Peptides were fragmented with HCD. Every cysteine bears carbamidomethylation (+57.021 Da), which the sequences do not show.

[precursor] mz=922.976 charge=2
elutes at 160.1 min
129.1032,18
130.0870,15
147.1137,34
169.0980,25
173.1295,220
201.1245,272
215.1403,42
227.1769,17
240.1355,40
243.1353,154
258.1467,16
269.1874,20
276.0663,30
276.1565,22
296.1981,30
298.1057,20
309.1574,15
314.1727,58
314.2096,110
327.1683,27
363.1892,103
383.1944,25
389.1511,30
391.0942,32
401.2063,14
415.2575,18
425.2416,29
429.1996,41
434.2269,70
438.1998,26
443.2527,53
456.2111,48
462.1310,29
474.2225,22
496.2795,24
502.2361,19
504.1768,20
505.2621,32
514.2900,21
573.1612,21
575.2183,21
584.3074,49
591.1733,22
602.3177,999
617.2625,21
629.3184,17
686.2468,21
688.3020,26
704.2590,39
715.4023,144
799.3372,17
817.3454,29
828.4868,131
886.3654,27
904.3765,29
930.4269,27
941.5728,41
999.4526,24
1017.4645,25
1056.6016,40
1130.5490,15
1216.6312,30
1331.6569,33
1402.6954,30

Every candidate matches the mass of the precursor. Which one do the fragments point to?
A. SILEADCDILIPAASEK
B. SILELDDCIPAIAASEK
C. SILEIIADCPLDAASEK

The answer is A, SILEADCDILIPAASEK.

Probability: 99%
Annotation:
* 129.1032 = y1-H2O+
* 130.0870 = y1-NH3+
* 147.1137 = y1+
* 169.0980 = internal PA
* 173.1295 = a2+
* 201.1245 = b2+
* 215.1403 = internal LE-CO
* 227.1769 = internal IL
* 240.1355 = internal PAA
* 243.1353 = internal LE
* 258.1467 = y2-H2O+
* 276.0663 = internal DC
* 276.1565 = y2+
* 296.1981 = b3-H2O+
* 314.1727 = internal LEA
* 314.2096 = b3+
* 327.1683 = internal PAAS
* 363.1892 = y3+
* 389.1511 = internal CDI
* 391.0942 = internal DCD
* 415.2575 = a4+
* 425.2416 = b4-H2O+
* 429.1996 = internal LEAD
* 434.2269 = y4+
* 443.2527 = b4+
* 456.2111 = internal PAASE
* 462.1310 = internal ADCD
* 496.2795 = b5-H2O+
* 502.2361 = internal CDIL
* 504.1768 = internal DCDI
* 505.2621 = y5+
* 514.2900 = b5+
* 584.3074 = y6-H2O+
* 602.3177 = y6+
* 629.3184 = b6+
* 715.4023 = y7+
* 828.4868 = y8+
* 886.3654 = b8-H2O+
* 904.3765 = b8+
* 941.5728 = y9+
* 999.4526 = b9-H2O+
* 1017.4645 = b9+
* 1056.6016 = y10+
* 1130.5490 = b10+
* 1216.6312 = y11+
* 1331.6569 = y12+
* 1402.6954 = y13+